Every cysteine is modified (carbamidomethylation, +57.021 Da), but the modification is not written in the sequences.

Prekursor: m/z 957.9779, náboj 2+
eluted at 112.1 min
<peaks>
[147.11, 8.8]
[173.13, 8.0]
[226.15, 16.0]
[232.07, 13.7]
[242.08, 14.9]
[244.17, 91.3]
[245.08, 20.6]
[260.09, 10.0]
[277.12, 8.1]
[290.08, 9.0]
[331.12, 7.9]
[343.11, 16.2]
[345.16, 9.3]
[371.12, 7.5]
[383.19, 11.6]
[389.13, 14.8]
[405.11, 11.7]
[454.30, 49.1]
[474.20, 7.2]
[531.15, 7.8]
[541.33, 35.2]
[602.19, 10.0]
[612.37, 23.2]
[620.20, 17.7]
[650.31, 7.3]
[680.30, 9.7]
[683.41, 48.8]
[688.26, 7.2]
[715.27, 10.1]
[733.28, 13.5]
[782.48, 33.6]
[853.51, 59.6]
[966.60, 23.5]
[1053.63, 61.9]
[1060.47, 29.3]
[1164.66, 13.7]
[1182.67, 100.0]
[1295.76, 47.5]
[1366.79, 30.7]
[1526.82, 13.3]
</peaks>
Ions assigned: 147.11 [y1 +K] | 244.17 [y2 +P] | 454.30 [y4 +PI] | 541.33 [y5 +S] | 612.37 [y6 +A] | 683.41 [y7 +A] | 782.48 [y8 +V] | 853.51 [y9 +A] | 966.60 [y10 +I] | 1053.63 [y11 +S] | 1182.67 [y12 +E] | 1295.76 [y13 +I] | 1366.79 [y14 +A] | 1526.82 [y15 +C] | 260.09 [b3 +GSD] | 389.13 [b4 +E] | 620.20 [b6 +CA] | 733.28 [b7 +I] | 226.15 [y2-H2O] | 1164.66 [y12-H2O] | 242.08 [b3-H2O] | 371.12 [b4-H2O] | 531.15 [b5-H2O] | 602.19 [b6-H2O] | 715.27 [b7-H2O] | 232.07 [int CA] | 245.08 [int DE] | 290.08 [int EC] | 345.16 [int CAI] | 405.11 [int DEC] | 474.20 [int ECAI]
Best hit: GSDECAIESIAVAASPIPK (very high)
Modified residues: only the fixed ones | Elemental formula: C81H135N21O30S | Monoisotopic mass: 1913.9404 Da | Precursor error: +0.4 ppm | Neutral mass: 1913.941 Da | Order not fixed by the main ion series: G1-D3, P16-I17

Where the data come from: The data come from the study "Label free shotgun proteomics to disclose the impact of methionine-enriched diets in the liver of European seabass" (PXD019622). Taxonomy: Dicentrarchus labrax. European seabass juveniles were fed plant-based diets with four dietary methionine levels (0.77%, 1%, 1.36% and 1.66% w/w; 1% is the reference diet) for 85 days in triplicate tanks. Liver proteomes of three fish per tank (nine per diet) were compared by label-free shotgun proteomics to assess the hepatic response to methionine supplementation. Sample conditions: material: liver; time: 85 days of feeding. Proteolytic enzyme: trypsin. Spectra were acquired on Q Exactive.